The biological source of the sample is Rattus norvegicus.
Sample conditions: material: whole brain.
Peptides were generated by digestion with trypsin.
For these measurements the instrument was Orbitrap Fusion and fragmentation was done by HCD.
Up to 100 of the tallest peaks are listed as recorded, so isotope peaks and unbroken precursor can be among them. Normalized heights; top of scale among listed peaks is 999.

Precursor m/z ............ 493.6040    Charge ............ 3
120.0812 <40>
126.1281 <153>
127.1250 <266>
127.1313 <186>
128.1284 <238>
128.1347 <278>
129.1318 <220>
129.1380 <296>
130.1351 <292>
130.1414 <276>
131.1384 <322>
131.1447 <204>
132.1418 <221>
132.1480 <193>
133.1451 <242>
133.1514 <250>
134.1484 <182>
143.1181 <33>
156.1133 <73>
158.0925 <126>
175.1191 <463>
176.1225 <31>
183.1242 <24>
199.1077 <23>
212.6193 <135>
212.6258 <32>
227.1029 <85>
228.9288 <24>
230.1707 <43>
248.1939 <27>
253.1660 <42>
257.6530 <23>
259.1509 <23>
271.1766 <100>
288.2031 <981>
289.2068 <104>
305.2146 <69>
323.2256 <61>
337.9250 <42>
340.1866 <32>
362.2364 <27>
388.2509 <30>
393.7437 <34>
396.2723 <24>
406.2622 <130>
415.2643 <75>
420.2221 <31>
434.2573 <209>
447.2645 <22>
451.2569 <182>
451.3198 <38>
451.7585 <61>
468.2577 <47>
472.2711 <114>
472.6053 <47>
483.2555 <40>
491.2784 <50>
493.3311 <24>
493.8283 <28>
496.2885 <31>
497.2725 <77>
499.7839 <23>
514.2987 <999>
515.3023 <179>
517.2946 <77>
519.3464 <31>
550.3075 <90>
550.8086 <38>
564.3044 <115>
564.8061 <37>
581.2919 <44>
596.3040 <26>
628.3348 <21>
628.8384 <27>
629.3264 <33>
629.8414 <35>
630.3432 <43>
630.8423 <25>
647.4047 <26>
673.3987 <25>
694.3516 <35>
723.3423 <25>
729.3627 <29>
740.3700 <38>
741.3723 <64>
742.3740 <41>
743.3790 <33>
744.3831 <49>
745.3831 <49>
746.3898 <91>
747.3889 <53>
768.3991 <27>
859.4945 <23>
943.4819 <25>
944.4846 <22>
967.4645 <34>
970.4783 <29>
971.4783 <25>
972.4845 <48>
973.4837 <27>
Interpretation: [+304.2071]-EM[+15.9949]LRDPELR (99%)
Mods: a TMTpro tag on the N-terminus and oxidation on M2 | Intensity explained: 76% | Organism: Rattus norvegicus | Precursor neutral mass: 1477.790 Da | Stretches of unproven order: L3-R4, P6-E7
Identified fragments: 126.1281 is reporter ion, 127.1250 is reporter ion, 127.1313 is reporter ion, 128.1284 is reporter ion, 128.1347 is reporter ion, 129.1318 is reporter ion, 129.1380 is reporter ion, 130.1351 is reporter ion, 130.1414 is reporter ion, 131.1384 is reporter ion, 131.1447 is reporter ion, 132.1418 is reporter ion, 132.1480 is reporter ion, 133.1451 is reporter ion, 133.1514 is reporter ion, 134.1484 is reporter ion, 158.0925 is y1-NH3, 175.1191 is y1, 176.1225 is y1+i, 199.1077 is int(PE-CO), 227.1029 is int(PE), 257.6530 is y4²⁺, 271.1766 is y2-NH3, 288.2031 is y2, 289.2068 is y2+i, 305.2146 is cleaved tag, 340.1866 is int(PEL), 406.2622 is a1, 434.2573 is b1, 472.2711 is parent-CH4SO³⁺, 472.6053 is parent-CH4SO³⁺+i, 483.2555 is b5²⁺, 496.2885 is y4-H2O, 497.2725 is y4-NH3, 514.2987 is y4, 515.3023 is y4+i, 517.2946 is b2-CH4SO, 581.2919 is b2, 596.3040 is b7²⁺, 629.3264 is y5, 768.3991 is y6-NH3